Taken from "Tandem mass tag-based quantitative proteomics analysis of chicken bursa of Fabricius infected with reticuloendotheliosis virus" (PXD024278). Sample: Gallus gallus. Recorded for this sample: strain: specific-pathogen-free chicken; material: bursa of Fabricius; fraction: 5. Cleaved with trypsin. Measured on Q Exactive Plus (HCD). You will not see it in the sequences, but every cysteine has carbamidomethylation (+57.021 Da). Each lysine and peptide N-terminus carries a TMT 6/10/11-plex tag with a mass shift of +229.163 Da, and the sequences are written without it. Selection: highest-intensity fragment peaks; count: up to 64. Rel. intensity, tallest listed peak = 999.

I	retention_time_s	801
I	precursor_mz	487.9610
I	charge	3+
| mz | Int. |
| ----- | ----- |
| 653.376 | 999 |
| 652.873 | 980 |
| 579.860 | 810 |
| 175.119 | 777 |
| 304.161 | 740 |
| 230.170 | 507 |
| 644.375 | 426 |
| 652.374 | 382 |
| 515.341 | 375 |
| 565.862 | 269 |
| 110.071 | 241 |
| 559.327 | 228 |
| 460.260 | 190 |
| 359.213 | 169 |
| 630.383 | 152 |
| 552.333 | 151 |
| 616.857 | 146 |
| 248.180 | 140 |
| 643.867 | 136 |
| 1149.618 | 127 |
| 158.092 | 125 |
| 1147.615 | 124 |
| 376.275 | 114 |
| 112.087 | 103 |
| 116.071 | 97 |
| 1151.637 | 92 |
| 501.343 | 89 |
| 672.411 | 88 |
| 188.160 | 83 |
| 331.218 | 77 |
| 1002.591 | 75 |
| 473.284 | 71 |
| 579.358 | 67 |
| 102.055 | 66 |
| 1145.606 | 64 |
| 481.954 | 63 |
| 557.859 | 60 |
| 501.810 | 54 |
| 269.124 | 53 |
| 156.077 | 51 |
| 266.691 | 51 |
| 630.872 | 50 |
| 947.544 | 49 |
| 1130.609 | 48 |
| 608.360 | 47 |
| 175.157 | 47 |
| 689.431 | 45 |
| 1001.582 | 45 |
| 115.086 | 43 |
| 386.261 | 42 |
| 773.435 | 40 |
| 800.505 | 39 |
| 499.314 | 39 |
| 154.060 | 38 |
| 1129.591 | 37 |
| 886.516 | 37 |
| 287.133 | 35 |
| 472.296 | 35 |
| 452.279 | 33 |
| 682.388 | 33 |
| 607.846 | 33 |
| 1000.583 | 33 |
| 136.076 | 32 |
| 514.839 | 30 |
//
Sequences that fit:
1. ETVLKEER [99%]
Formula: C58[13C]8H114N14[15N]2O20 | Calculated monoisotopic mass: 1460.8604 Da | Precursor error: +0.5 ppm | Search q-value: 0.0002 | Protein: Golgin B1 (GOLGB1, A0A8V0XQ47) | Position in protein: 79-86 | Stretches of unproven order: none
Labelled peaks:
175.119,y1
304.161,y2
452.279,y5²⁺
501.810,y6²⁺
552.333,y7²⁺
359.213,b1
460.260,b2
559.327,b3
672.411,b4
515.341,b5²⁺
579.860,b6²⁺
644.375,b7²⁺
158.092,y1-NH3
287.133,y2-NH3
773.435,y4-NH3
886.516,y5-NH3
331.218,a1
481.954,precursor-H2O³⁺
102.055,immonium E
112.087,immonium R-NH3
230.170,tag ion